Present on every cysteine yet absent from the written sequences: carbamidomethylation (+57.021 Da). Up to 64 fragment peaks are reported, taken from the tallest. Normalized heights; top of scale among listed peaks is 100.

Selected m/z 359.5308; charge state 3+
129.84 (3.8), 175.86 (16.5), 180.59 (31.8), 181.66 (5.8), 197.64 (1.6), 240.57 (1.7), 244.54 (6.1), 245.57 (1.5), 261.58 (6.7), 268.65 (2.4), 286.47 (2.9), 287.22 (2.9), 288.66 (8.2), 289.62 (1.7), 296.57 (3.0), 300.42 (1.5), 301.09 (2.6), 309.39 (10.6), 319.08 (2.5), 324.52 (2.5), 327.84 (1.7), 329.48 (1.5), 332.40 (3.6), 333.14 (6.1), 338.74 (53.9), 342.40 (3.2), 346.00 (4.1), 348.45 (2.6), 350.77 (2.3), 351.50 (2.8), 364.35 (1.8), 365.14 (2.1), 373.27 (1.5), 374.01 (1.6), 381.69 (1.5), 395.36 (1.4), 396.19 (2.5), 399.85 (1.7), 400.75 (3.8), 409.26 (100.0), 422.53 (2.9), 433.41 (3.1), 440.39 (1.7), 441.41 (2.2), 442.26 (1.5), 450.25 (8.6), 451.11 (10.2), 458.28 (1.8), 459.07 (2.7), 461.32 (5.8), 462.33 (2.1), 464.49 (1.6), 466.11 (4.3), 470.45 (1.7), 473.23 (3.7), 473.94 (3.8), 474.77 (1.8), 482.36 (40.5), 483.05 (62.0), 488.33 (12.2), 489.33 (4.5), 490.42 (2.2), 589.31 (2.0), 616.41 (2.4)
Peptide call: IM[+15.9949]AEKEALR (confidence 98%)
Modified residues: oxidation on M2
Calculated mass: 1075.5696 Da
Precursor error: +0.9 ppm
Matched intensity: 22%
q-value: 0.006
Residues whose order the peaks leave open: M2-A3, L8-R9
What each peak is:
482.36,y8(2+)
180.59,y3(2+)
488.33,y4
288.66,y2
461.32,b4
489.33,y4 iso1
332.40,b3
462.33,b4 iso1

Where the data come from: Experimental condition: run type: standard; material: synthetic tryptic peptide pool. Instrument: Orbitrap Fusion ETD (fragmentation by CID). MS2 resolution: low (0.5 m/z tolerance). Origin: chemical peptide synthesis.